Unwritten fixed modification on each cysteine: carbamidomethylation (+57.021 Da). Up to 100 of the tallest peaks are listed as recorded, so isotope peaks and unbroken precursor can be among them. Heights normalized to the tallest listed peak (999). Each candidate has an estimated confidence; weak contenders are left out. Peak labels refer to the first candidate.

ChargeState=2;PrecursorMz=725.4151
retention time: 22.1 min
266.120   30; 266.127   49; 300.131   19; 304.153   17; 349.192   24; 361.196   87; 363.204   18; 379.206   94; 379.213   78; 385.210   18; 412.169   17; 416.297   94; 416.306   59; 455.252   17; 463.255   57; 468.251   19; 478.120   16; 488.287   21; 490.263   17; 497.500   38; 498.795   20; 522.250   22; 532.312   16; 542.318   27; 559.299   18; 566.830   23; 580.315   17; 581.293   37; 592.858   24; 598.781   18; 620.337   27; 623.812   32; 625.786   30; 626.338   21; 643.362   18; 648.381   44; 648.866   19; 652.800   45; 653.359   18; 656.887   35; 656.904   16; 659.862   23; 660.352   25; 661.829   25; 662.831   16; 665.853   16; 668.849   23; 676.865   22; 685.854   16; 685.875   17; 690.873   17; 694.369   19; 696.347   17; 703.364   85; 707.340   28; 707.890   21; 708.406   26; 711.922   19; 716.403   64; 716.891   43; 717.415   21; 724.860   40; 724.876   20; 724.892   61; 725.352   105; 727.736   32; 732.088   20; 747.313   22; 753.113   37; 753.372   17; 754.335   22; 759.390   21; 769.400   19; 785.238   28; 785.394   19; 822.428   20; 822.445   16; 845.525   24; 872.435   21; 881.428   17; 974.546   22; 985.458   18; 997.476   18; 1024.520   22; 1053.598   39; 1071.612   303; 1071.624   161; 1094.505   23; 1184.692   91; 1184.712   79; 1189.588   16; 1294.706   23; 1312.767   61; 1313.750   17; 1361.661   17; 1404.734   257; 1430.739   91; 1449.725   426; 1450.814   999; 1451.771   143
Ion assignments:
  416.30 y3
  845.53 y7
  974.55 y8
  1071.61 y9
  1184.69 y10
  592.86 y10^2+
  1312.77 y11
  656.89 y11^2+
  266.13 b2
  379.21 b3
  1053.60 y9-H2O
  648.38 y11-NH3^2+
  361.20 b3-H2O
  716.40 precursor-H2O^2+
  716.89 precursor-NH3^2+
Likeliest peptide: HQIPQ[+0.9840]SVKDKLR
Est. probability: 0.95
Formula: C63H108N20O19; Theoretical neutral mass: 1448.8100 Da; Precursor error: +3.9 ppm; Bonds covered: 6 of 11; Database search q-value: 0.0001; Residues whose order the peaks leave open: S6-D9, K10-R12

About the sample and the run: The sample was sourced from Chryseobacterium nematophagum. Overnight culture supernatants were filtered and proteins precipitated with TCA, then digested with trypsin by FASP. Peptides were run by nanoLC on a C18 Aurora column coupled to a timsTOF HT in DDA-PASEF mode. Proteins were proteolysed with trypsin. Instrument of acquisition: timsTOF HT.